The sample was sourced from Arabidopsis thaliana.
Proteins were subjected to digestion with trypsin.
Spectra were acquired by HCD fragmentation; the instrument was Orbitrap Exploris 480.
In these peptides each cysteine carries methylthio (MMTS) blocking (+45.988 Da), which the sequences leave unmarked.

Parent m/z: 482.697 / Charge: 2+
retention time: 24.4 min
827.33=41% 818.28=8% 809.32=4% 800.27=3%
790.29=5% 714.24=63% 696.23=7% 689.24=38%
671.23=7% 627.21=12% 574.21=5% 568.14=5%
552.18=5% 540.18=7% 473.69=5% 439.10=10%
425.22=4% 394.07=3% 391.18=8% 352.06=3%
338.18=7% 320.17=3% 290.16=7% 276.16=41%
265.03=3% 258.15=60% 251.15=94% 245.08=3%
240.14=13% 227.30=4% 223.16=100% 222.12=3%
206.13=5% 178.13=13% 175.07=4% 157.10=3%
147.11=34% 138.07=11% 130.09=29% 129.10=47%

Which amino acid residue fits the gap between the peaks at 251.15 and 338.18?
Between the peaks lies a gap of 87.03, matching serine (S), for which the residue mass is 87.03.

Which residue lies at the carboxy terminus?
Lysine, symbol K.

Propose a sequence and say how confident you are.
HLSSCDEK
Confidence: 99%

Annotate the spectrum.
147.11  y1
276.16  y2
391.18  y3
540.18  y4
627.21  y5
714.24  y6
827.33  y7
251.15  b2
338.18  b3
425.22  b4
574.21  b5
689.24  b6
818.28  b7
129.10  y1-H2O
130.09  y1-NH3
258.15  y2-H2O
696.23  y6-H2O
809.32  y7-H2O
320.17  b3-H2O
671.23  b6-H2O
800.27  b7-H2O
223.16  a2
790.29  a7
473.69  prec-H2O++
175.07  internal SS
245.08  internal DE
265.03  internal CD
352.06  internal SCD
394.07  internal CDE
439.10  internal SSCD